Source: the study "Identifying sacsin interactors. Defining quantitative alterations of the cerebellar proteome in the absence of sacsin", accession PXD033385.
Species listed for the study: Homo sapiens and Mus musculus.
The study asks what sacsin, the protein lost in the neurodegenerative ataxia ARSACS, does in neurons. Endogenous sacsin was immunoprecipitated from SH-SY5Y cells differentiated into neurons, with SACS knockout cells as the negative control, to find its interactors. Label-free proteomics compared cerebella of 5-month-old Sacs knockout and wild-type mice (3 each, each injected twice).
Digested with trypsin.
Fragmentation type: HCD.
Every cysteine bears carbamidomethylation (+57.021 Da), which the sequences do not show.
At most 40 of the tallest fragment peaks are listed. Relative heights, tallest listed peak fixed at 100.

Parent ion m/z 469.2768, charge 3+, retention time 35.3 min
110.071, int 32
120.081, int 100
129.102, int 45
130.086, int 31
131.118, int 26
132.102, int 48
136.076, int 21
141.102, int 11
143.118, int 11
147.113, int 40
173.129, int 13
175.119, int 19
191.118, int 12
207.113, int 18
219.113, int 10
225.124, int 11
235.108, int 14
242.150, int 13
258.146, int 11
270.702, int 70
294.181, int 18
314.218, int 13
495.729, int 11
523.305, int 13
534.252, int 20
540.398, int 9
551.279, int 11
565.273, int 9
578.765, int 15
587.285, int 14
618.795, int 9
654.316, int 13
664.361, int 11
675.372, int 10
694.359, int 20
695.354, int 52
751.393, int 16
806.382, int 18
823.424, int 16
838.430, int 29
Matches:
1. RKLGISSLQEFK (confident, 99%)
PTMs: none
Monoisotopic mass: 1404.8089 Da
Intensity explained: 38%
Cleavages seen: 6 of 11
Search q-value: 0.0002
From protein: Tumor protein D52 (Tpd52, Q62393)
Residues: 108-119
Organism: Mus musculus
Identified fragments: 147.113 (y1 +K), 294.181 (y2 +F), 551.279 (y4 +QE), 664.361 (y5 +L), 751.393 (y6 +S), 838.430 (y7 +S), 129.102 (y1-18), 130.086 (y1-17), 534.252 (y4-17), 258.146 (internal GIS), 120.081 (imm F)